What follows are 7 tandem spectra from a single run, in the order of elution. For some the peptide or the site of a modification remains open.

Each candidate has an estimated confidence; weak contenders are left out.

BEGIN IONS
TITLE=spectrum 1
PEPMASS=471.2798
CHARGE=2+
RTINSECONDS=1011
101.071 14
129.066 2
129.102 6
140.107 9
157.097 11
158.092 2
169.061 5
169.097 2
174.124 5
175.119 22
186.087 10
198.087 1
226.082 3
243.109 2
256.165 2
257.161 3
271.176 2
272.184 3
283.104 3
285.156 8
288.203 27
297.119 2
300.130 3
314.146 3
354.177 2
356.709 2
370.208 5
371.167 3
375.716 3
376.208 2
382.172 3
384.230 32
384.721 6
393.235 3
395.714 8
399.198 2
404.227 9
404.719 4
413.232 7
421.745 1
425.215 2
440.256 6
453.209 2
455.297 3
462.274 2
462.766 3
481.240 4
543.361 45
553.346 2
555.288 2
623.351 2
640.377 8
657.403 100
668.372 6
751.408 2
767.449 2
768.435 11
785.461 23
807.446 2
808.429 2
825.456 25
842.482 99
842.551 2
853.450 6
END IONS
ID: VGQNAK[Propionyl]IR
Confidence: fairly confident
Alternative assignments: nothing close
Marked peaks:
- y5, 657.403
- y7, 842.482
- y4, 543.361
- y2, 288.203
- y7-NH3, 825.456
- y6, 785.461
- y1, 175.119
- Q immonium, 101.071
- y6-NH3, 768.435
- b2, 157.097
- internal GQ, 186.087
- y5-NH3, 640.377
- b3, 285.156
- y7-NH3++, 413.232
- a2, 129.102
- y6-NH3++, 384.721
- internal NAK[Propionyl], 370.208
- y6++, 393.235
- internal GQN, 300.130
- b4-NH3, 382.172
- a3, 257.161
- internal GQNA, 371.167
- p-NH3++, 462.766
- y3-NH3, 455.297
- internal QNA, 314.146
- y4++, 272.184
- internal QN, 243.109
- y1-NH3, 158.092
- b5-NH3, 453.209
- y2-NH3, 271.176
- internal AK[Propionyl], 256.165
- p-H2O++, 462.274
- b4, 399.198
- y7++, 421.745

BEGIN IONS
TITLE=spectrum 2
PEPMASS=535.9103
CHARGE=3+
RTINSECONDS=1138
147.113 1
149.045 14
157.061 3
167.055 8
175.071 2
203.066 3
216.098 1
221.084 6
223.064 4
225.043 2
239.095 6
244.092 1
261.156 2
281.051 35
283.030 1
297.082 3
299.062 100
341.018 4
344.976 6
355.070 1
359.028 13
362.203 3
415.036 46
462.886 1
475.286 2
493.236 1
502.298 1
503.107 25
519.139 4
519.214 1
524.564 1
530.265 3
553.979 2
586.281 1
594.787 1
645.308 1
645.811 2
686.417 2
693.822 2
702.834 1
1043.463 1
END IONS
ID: SDNTESM[Oxidation]NHVITNK
Confidence: fairly confident
Alternative assignments: nothing close
Marked peaks:
- y3, 362.203
- b2, 203.066
- y9++, 530.265
- a2, 175.071
- y12-NH3++, 693.822
- y2, 261.156
- y4, 475.286
- y11++ iso1, 645.811
- y10++, 594.787
- y1, 147.113
- y11++, 645.308

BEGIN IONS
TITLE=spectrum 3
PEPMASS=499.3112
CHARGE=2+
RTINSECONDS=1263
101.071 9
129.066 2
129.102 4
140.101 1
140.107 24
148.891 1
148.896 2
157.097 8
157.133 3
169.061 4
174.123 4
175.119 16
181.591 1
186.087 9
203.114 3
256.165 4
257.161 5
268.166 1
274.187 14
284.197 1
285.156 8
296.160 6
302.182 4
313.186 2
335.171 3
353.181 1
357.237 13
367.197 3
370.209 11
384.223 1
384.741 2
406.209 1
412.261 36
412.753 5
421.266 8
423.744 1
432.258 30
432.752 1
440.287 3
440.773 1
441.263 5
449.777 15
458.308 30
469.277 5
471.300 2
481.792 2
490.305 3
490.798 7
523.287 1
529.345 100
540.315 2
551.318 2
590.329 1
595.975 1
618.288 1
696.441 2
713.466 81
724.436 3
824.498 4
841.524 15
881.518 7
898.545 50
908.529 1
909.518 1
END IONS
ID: VGQK[Propionyl]AK[Propionyl]VR
Confidence: fairly confident
Alternative assignments: nothing close
Marked peaks:
- y4, 529.345
- y5, 713.466
- y7, 898.545
- y3, 458.308
- y1, 175.119
- y7++, 449.777
- y6, 841.524
- y2, 274.187
- y5++, 357.237
- internal GQK[Propionyl], 370.209
- Q immonium, 101.071
- internal GQ, 186.087
- b2, 157.097
- y6++, 421.266
- b3, 285.156
- y7-NH3, 881.518
- p-NH3++, 490.798
- b4, 469.277
- y7-NH3++, 441.263
- a3, 257.161
- y6-NH3++, 412.753
- y6-NH3, 824.498
- internal K[Propionyl]A, 256.165
- a2, 129.102
- p-H2O++, 490.305
- b6, 724.436
- internal K[Propionyl]AK[Propionyl], 440.287
- y5-NH3, 696.441
- b5, 540.315
- internal QK[Propionyl], 313.186
- internal QK[Propionyl]A, 384.223
- internal K[Propionyl]V, 284.197
- b5-NH3, 523.287

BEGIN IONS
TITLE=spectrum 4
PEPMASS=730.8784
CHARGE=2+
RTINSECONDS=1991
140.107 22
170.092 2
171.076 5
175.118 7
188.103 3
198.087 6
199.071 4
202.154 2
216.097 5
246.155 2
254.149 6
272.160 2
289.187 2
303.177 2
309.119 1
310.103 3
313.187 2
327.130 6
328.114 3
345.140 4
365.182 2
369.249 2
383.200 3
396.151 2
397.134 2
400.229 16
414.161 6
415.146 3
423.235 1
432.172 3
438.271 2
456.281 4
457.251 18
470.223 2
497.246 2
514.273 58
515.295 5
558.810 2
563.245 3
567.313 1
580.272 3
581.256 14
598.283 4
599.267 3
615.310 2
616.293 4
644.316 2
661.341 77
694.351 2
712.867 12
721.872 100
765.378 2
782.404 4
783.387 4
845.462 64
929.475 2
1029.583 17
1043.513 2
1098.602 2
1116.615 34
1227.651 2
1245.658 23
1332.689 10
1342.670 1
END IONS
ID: QSESK[Propionyl]K[Propionyl]FGGPGAR
Confidence: fairly confident
Alternative assignments: nothing close
Marked peaks:
- p-H2O++, 721.872
- y7, 661.341
- y8, 845.462
- y6, 514.273
- y10, 1116.615
- y11, 1245.658
- y5, 457.251
- y9, 1029.583
- y4, 400.229
- y12, 1332.689
- y1, 175.118
- internal SK[Propionyl]-H2O, 254.149
- b2-H2O, 198.087
- b3-H2O, 327.130
- b4-H2O, 414.161
- b2, 216.097
- y9++, 515.295
- b6-NH3, 783.387
- b5-H2O, 598.283
- b5, 616.293
- b6-H2O, 782.404
- b2-NH3, 199.071
- b3, 345.140
- internal SK[Propionyl]K[Propionyl], 456.281
- b3-NH3, 328.114
- a2, 188.103
- b5-NH3, 599.267
- y4-NH3, 383.200
- b4, 432.172
- b4-NH3, 415.146
- internal SK[Propionyl], 272.160
- y11-H2O, 1227.651
- y10++, 558.810
- b7-H2O, 929.475
- internal K[Propionyl]K[Propionyl], 369.249
- y10-H2O, 1098.602
- b9-H2O, 1043.513
- y7-NH3, 644.316
- y6-NH3, 497.246
- y2, 246.155
- internal SK[Propionyl]K[Propionyl]-H2O, 438.271
- y3, 303.177
- y8++, 423.235

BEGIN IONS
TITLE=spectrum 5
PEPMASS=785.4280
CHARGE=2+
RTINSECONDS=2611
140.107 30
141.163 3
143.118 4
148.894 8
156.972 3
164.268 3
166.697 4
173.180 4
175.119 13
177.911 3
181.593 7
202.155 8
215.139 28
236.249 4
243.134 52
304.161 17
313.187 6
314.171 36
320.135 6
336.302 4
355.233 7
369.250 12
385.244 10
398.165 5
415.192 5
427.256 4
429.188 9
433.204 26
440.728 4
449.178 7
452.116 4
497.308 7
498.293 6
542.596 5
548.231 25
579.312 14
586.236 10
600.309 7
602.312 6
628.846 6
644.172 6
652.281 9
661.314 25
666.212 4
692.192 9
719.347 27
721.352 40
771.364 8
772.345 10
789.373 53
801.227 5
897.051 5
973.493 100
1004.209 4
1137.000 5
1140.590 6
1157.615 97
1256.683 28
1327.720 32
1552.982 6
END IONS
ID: LEAVK[Propionyl]K[Propionyl]QIDEER
Confidence: fairly confident
Alternative assignments: nothing close
Marked peaks:
- y7, 973.493
- y8, 1157.615
- y6, 789.373
- b2, 243.134
- b3, 314.171
- y10, 1327.720
- y9, 1256.683
- a2, 215.139
- y3, 433.204
- y4, 548.231
- y5, 661.314
- y2, 304.161
- y8++, 579.312
- y1, 175.119
- internal K[Propionyl]K[Propionyl], 369.250
- y6-NH3, 772.345
- y6-H2O, 771.364
- internal AVK[Propionyl], 355.233
- internal K[Propionyl]K[Propionyl]Q, 497.308
- internal K[Propionyl]Q, 313.187
- y9++, 628.846
- y8-NH3, 1140.590
- y3-H2O, 415.192

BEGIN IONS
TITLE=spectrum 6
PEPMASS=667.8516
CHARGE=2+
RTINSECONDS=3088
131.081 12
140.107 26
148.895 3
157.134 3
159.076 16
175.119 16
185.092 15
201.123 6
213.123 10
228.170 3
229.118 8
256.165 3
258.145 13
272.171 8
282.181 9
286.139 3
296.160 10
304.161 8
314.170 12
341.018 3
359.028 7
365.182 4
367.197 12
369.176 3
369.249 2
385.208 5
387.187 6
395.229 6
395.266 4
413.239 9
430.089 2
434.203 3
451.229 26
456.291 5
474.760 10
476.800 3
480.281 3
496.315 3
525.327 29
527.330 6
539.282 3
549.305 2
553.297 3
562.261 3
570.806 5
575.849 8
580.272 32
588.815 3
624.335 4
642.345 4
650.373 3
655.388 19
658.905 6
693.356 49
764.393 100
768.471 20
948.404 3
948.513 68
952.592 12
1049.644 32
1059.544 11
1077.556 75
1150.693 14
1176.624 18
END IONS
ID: SAVEK[Propionyl]ALEFER
Confidence: fairly confident
Alternative assignments: nothing close
Marked peaks:
- y6, 764.393
- y8, 1077.556
- y7, 948.513
- y5, 693.356
- y4, 580.272
- y3, 451.229
- y9, 1176.624
- y1, 175.119
- b2, 159.076
- b3, 258.145
- internal EK[Propionyl]A-H2O, 367.197
- a2, 131.081
- internal EK[Propionyl], 314.170
- y8-H2O, 1059.544
- internal EK[Propionyl]-H2O, 296.160
- y7++, 474.760
- internal VEK[Propionyl], 413.239
- internal VE, 229.118
- y2, 304.161
- internal VEK[Propionyl]-H2O, 395.229
- b4, 387.187
- internal VE-CO, 201.123
- internal EK[Propionyl]A, 385.208
- b6, 642.345
- y10++, 624.335
- y8++, 539.282
- internal K[Propionyl]A, 256.165
- y4-H2O, 562.261
- y3-NH3, 434.203
- y9++, 588.815
- internal K[Propionyl]A-CO, 228.170
- b5-H2O, 553.297
- b4-H2O, 369.176
- internal K[Propionyl]AL, 369.249

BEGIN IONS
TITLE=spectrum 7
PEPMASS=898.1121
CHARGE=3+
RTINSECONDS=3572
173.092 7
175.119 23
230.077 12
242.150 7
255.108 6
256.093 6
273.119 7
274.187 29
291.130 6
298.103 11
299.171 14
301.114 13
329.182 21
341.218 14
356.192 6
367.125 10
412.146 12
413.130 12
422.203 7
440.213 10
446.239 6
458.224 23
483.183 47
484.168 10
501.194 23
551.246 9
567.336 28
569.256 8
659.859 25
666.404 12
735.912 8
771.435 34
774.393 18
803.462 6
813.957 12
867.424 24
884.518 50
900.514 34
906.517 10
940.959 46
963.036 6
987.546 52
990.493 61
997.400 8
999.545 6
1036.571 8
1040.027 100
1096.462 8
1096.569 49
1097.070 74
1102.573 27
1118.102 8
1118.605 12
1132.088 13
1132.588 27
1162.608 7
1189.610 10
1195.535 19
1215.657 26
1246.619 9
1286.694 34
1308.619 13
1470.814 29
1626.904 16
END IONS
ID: EADNAIVVFGEGGDRYDIPK[Propionyl]SEVR
Confidence: leaning
Alternative assignments: nothing close
Marked peaks:
- y18++, 1040.027
- y19++ iso1, 1097.070
- y17++, 990.493
- y7, 884.518
- y19++, 1096.569
- b5-H2O, 483.183
- y16++, 940.959
- y6, 771.435
- y2, 274.187
- y20++ iso1, 1132.588
- y10++, 659.859
- y15++, 867.424
- b5, 501.194
- y1, 175.119
- y5-NH3++, 329.182
- y13++, 774.393
- internal NAI, 299.171
- y20++, 1132.088
- internal ADN, 301.114
- internal DN, 230.077
- b4-H2O, 412.146
- b4-NH3, 413.130
- b3-H2O, 298.103
- b5-NH3, 484.168
- y22++, 1246.619
- a2, 173.092
- y9, 1162.608
- y8, 999.545

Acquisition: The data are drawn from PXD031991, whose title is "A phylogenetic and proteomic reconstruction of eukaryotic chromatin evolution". Sample details: organism: Acanthamoeba castellanii; extract: acid-extracted histones. The peptides come from proteins digested with trypsin. The fragmentation method was HCD, and the measurements were made on Orbitrap Fusion Lumos.